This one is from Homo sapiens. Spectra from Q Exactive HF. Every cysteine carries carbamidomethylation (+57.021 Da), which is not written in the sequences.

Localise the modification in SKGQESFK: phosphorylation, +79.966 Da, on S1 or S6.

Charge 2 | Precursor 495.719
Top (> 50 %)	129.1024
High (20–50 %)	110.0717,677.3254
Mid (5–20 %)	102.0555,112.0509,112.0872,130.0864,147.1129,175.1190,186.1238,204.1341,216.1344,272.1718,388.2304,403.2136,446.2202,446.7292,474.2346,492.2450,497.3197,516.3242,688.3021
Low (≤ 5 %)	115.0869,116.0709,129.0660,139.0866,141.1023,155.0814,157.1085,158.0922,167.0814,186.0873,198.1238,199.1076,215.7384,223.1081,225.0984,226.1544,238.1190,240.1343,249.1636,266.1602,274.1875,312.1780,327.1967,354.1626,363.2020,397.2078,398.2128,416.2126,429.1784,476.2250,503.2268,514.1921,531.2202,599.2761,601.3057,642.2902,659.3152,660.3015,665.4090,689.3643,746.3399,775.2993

Putting the modification on S6 matches b2 at 216.1344 and y6 at 775.2993; putting it on S1 does not. Site = S6; peptide = SKGQES[Phospho]FK.

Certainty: high
Peak annotations:
- y1-H2O, 129.1024
- y6-H3PO4, 677.3254
- precursor-H3PO4^2, 446.7292
- y1, 147.1129
- y1-NH3, 130.0864
- y7-H3PO4^2, 403.2136
- b2, 216.1344
- imm E, 102.0555
- y4-H3PO4, 492.2450
- b2-NH3, 199.1076
- y6, 775.2993
- b2-H2O, 198.1238
- y3-H3PO4, 363.2020
- b7-H3PO4, 746.3399
- b6-H3PO4, 599.2761